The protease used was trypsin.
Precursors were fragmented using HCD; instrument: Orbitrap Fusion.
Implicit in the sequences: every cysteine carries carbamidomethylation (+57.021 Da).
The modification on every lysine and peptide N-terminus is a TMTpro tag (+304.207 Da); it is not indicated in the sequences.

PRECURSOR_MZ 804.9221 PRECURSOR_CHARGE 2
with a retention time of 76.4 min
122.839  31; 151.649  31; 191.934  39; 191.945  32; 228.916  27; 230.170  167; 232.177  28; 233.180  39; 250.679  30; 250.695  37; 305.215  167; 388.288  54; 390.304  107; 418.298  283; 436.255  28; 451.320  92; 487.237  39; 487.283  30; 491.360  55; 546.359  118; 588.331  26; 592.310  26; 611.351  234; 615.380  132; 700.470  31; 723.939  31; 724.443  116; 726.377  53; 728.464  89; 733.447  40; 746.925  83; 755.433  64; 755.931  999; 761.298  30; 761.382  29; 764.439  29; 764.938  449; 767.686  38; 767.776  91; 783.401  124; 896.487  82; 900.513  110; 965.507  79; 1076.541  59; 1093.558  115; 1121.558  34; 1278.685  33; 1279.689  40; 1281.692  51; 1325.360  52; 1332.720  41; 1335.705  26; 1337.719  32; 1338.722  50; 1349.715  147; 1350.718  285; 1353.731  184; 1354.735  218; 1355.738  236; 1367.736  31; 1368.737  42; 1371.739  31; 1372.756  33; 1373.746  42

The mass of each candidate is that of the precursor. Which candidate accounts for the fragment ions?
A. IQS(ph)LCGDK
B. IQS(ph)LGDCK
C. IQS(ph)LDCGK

IQS(ph)LGDCK, listed as B. Matched b and y ion counts: 5 for A, 7 for B and 5 for C.

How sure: secure
Assignments:
mz,ion
305.215,intact tag
390.304,a1
418.298,b1
451.320,y1
546.359,b2
611.351,y2
615.380,b3-H3PO4
726.377,y3
728.464,b4-H3PO4
755.931,prec-H3PO4^2+
783.401,y4
896.487,y5
900.513,b6-H3PO4
965.507,y6-H3PO4
1093.558,y7-H3PO4